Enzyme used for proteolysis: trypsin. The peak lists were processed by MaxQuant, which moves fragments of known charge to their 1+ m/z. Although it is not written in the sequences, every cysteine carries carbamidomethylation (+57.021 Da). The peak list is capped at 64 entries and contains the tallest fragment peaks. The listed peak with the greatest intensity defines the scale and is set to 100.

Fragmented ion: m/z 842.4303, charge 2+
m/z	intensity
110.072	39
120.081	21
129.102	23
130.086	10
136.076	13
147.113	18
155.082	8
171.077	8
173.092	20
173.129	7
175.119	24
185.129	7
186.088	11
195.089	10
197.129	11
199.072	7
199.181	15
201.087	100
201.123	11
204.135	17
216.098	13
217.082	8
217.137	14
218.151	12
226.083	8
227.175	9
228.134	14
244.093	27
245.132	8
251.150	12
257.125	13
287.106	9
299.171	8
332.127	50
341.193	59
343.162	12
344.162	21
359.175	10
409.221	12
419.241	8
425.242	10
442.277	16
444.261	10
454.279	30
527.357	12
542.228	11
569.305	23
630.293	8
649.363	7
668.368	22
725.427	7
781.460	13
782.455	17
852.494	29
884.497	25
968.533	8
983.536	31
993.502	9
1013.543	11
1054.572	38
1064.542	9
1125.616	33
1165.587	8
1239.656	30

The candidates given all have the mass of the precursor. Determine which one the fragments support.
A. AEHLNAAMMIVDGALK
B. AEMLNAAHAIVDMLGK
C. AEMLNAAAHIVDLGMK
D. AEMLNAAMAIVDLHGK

D, that is, AEMLNAAMAIVDLHGK.

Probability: 0.99
Fragment annotation: immonium H (110.072) | y1-18 (129.102) | y1-17 (130.086) | y1 (147.113) | a2 (173.092) | internal AI (185.129) | internal NA (186.088) | internal HG (195.089) | b2 (201.087) | y2 (204.135) | internal ML-28 (217.137) | internal LN (228.134) | internal ML (245.132) | internal LH (251.150) | internal NAA (257.125) | internal LNA (299.171) | b3 (332.127) | y3 (341.193) | internal MLN (359.175) | y4 (454.279) | b5-17 (542.228) | y5 (569.305) | b6 (630.293) | y6 (668.368) | y7 (781.460) | y8 (852.494) | y9 (983.536) | y10 (1054.572) | y11 (1125.616) | y12 (1239.656)